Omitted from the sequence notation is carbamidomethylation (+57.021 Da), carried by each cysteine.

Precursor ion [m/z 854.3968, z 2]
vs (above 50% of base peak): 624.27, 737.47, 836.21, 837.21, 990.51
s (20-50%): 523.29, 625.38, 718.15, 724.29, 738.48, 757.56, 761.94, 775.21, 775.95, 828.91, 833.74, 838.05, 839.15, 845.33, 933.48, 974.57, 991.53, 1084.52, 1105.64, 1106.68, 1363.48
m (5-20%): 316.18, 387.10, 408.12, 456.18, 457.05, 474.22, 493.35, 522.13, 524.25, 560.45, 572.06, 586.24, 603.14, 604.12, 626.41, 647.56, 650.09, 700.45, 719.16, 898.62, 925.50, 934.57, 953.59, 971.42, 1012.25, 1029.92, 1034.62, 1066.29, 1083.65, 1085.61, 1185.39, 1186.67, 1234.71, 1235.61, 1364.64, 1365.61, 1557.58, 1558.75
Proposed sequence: SAGEEEDGPVLTDEQK(+4), firm, 99%
PTMs: a SILAC label on K16 | Mass error: +0.3 ppm | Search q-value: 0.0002 | Protein: ADP-ribosylation factor-like protein 6-interacting protein 4 (ARL6IP4, Q66PJ3) | Order not shown by the fragments: S1-E4, E14-Q15
Assignments: 408.12 y3, 456.18 b5-H2O, 474.22 b5, 523.29 y4, 524.25 y4 isotope, 586.24 b6-NH3, 603.14 b6, 624.27 y5, 625.38 y5 isotope, 718.15 b7, 719.16 b7 isotope, 737.47 y6, 738.48 y6 isotope, 775.21 b8, 836.21 y7, 845.33 precursor-H2O(2+), 933.48 y8, 934.57 y8 isotope, 971.42 b10, 990.51 y9, 991.53 y9 isotope, 1066.29 b11-H2O, 1084.52 b11, 1085.61 b11 isotope, 1105.64 y10, 1106.68 y10 isotope, 1185.39 b12, 1234.71 y11, 1363.48 y12, 1364.64 y12 isotope, 1557.58 b15, 1558.75 b15 isotope

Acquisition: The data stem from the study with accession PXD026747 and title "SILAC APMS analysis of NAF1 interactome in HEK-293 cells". Species sampled: Homo sapiens. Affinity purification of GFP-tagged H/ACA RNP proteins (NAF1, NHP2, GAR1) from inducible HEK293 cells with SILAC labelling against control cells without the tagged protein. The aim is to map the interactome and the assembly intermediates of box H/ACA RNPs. Conditions of this sample: strain: Flp-In T-REx 293; material: cells; time: 3 h induction. The protease used was trypsin. Mass spectrometer: LTQ Orbitrap Elite. The fragment scans are low resolution (about ±0.5 m/z).